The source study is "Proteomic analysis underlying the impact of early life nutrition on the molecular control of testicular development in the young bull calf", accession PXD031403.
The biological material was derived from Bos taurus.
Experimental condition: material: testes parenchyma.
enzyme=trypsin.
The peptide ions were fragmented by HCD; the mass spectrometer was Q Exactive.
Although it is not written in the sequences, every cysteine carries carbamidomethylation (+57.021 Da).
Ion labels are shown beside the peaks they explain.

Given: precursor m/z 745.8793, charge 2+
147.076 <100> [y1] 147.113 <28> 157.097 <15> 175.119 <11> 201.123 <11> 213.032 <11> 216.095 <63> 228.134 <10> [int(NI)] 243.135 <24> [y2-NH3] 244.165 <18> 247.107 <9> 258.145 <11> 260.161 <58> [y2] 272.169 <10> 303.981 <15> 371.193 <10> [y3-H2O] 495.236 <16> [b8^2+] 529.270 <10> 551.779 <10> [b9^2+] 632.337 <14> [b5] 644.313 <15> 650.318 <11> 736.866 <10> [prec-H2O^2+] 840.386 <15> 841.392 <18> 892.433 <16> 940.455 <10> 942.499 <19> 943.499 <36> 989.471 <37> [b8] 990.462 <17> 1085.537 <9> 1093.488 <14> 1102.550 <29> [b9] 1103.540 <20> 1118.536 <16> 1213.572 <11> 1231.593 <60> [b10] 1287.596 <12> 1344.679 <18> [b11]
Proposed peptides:
1) KVEFQENNIELQ - fairly confident, 85%
Modifications: none
Formula: C65H103N17O23
Calculated monoisotopic mass: 1489.7413 Da
Share of listed intensity explained: 47%
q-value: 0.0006
Source protein: A-kinase anchoring protein 12 (AKAP12, A0A3Q1MSB2)
Termini: one end was not made by the enzyme